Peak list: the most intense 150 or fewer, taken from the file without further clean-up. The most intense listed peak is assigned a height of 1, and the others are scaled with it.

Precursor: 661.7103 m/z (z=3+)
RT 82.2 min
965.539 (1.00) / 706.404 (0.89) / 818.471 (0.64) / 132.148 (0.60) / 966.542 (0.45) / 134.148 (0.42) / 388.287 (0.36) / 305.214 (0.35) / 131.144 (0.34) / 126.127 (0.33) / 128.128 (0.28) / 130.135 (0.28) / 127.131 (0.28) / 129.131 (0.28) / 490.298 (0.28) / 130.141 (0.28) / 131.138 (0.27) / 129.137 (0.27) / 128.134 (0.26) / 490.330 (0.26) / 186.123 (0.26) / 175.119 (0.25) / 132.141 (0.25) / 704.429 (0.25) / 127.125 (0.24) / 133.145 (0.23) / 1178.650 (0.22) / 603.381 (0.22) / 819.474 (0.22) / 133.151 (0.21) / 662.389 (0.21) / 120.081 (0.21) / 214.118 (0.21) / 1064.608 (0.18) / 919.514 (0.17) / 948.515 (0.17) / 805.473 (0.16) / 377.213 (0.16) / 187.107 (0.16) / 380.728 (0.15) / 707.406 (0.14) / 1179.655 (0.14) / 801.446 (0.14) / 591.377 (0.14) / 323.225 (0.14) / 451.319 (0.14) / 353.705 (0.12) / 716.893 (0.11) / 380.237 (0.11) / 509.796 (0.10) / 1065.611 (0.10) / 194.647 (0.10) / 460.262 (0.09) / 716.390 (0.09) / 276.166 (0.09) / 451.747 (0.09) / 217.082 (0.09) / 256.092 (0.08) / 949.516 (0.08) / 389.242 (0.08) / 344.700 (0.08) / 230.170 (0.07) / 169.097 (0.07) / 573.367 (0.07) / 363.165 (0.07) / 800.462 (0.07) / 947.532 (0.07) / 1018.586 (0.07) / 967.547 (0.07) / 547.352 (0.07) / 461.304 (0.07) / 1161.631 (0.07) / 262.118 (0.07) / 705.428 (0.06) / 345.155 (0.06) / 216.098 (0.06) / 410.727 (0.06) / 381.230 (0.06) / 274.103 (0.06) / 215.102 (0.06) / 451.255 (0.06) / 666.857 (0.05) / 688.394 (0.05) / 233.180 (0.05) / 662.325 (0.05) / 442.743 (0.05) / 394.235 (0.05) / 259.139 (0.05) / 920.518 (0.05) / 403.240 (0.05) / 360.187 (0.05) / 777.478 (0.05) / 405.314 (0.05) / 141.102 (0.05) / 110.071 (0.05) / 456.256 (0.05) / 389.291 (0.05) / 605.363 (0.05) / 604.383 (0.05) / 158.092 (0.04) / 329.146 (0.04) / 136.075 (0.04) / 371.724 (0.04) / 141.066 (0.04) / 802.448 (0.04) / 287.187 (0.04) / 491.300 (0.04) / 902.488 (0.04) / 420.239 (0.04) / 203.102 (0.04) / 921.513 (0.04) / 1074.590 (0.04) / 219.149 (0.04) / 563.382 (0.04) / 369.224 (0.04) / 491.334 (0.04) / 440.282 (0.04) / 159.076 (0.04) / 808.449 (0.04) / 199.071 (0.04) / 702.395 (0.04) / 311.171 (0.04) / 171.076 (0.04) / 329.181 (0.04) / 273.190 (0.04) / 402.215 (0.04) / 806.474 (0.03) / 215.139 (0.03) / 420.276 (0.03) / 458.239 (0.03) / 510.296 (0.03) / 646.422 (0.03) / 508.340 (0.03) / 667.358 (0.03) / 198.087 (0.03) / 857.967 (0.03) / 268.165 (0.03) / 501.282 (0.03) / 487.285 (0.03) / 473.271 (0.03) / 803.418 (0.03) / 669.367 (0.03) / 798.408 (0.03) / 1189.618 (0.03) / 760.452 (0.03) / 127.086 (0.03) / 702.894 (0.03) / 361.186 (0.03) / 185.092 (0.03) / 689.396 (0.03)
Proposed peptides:
1. K(tmtpro)GTDVNVFNTILTTR (probable)
2. (tmtpro)-KGTDVNVFNTILTTR (unlikely)
The peaks do not settle the modification site.
Chemical formula: C81[13C]7H148N22[15N]2O27 | Precursor mass error: -1.5 ppm | Explained intensity: 82% | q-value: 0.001 | Taxon: Homo sapiens | Observed mass: 1982.109 Da
Labelled peaks, taking the likeliest candidate: immonium F 120.081; reporter ion 126.127; reporter ion 127.125; reporter ion 127.131; reporter ion 128.128; reporter ion 128.134; reporter ion 129.131; reporter ion 129.137; reporter ion 130.135; reporter ion 130.141; reporter ion 131.138; reporter ion 131.144; reporter ion 132.141; reporter ion 132.148; reporter ion 133.145; reporter ion 133.151; reporter ion 134.148; GT-H2O internal 141.066; y1-NH3 158.092; GT internal 159.076; y1 175.119; TT-H2O internal 185.092; VN-CO internal 186.123; DV-CO internal 187.107; NT-H2O internal 198.087; TD-H2O internal 199.071; TT internal 203.102; VN internal 214.118; DV internal 215.102; TI internal 215.139; NT internal 216.098; TD internal 217.082; GTD-H2O internal 256.092; y2-NH3 259.139; FN internal 262.118; GTD internal 274.103; y2 276.166; b3-H2O^2+ 287.187; cleaved tag 305.214; NTI-H2O internal 311.171; DVN internal 329.146; NTI internal 329.181; b4-H2O^2+ 344.700; FNT-H2O internal 345.155; b4^2+ 353.705; y3-NH3 360.187; NVF internal 361.186; FNT internal 363.165; y3 377.213; b5-H2O^2+ 394.235; b5^2+ 403.240; a1 405.314; b6-H2O^2+ 451.255; b6-NH3^2+ 451.747; b6^2+ 460.262; y4-NH3 473.271; y4 490.298; b2 490.330; y4 iso1 491.300; b2 iso1 491.334; b7-NH3^2+ 501.282; b7^2+ 509.796; b7^2+ iso1 510.296; a3 563.382; b3-H2O 573.367; b3 591.377; y5 603.381; y5 iso1 604.383; b4-H2O 688.394; b4-H2O iso1 689.396; y6 704.429; y6 iso1 705.428; b4 706.404; b4 iso1 707.406; a5 777.478; y7-H2O 800.462; y7-NH3 801.446; y7-NH3 iso1 802.448; b5 805.473; b5 iso1 806.474; y7 818.471; y7 iso1 819.474; b6-NH3 902.488; b6 919.514; b6 iso1 920.518; b6 iso2 921.513; y8-H2O 947.532; y8-NH3 948.515; y8-NH3 iso1 949.516; y8 965.539; y8 iso1 966.542; y8 iso2 967.547; b7 1018.586; y9 1064.608; y9 iso1 1065.611; y10-NH3 1161.631; y10 1178.650; y10 iso1 1179.655

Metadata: Sample origin: Homo sapiens. Digestion protease: trypsin. Fragmentation was carried out by HCD, with Orbitrap Exploris 480 as the instrument.